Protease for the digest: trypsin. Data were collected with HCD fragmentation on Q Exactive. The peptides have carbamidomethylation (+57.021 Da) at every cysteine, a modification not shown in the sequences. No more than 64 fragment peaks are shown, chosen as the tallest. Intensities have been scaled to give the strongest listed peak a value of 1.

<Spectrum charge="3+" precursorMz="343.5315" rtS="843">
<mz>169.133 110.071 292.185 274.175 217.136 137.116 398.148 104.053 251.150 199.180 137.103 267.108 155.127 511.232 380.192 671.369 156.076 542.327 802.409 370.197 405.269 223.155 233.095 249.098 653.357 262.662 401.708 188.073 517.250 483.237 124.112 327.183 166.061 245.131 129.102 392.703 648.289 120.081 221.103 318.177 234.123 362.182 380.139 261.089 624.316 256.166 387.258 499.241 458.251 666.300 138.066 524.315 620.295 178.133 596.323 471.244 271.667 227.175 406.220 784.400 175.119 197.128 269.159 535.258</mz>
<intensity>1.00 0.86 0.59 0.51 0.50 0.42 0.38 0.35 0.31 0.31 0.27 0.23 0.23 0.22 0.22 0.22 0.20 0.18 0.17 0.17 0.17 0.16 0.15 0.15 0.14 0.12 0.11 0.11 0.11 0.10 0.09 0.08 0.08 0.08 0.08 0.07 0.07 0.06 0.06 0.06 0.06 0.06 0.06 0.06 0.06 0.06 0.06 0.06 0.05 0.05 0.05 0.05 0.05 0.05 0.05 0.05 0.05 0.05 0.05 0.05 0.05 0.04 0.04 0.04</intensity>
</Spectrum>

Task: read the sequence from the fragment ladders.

The precursor, m/z 343.5315 with charge state 3+, has neutral mass 1027.573 Da.

y series | from C-terminus | start H2O + H+ (19.018):
y1 155.127: +136.109 = K(+8.01)
y2 292.185: +137.058 = H
y3 405.269: +113.084 = L/I
y4 542.327: +137.058 = H
y5 671.369: +129.042 = E
y6 802.409: +131.040 = M
Whole peptide (MH+) minus the last y ion: 226.17 = perhaps L/I + L/I

From a start of one proton (1.007), the b ions read from the N-terminal end:
b2 227.175: +226.168 = perhaps L/I + L/I
b? 624.316: +397.141 = a gap that this step does not resolve
From the final b ion to the full peptide (MH+, water subtracted): 386.25 = a gap that this step does not resolve

Putting the steps together: <gap 226.168>MEHLHK[Label:13C(6)15N(2)]. This is not a full sequence. I and L are not distinguished.

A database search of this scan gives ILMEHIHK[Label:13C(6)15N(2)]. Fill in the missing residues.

226.168 = IL (calculated 226.168)
Peptide mass: 1027.573 Da (calculated).

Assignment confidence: 99%
Fragment matches:
* 104.053 = Imm-M
* 110.071 = Imm-H
* 137.116 = y1-H2O
* 155.127 = y1
* 199.180 = a2
* 227.175 = b2
* 271.667 = y4++
* 274.175 = y2-H2O
* 292.185 = y2
* 327.183 = y5-H2O++
* 362.182 = internal EHI-H2O
* 380.139 = internal MEH-H2O
* 380.192 = internal EHI
* 387.258 = y3-H2O
* 392.703 = y6-H2O++
* 398.148 = internal MEH
* 401.708 = y6++
* 405.269 = y3
* 458.251 = y7++
* 511.232 = internal LMEH
* 517.250 = internal EHIH
* 524.315 = y4-H2O
* 542.327 = y4
* 596.323 = a5
* 624.316 = b5
* 653.357 = y5-H2O
* 671.369 = y5
* 784.400 = y6-H2O
* 802.409 = y6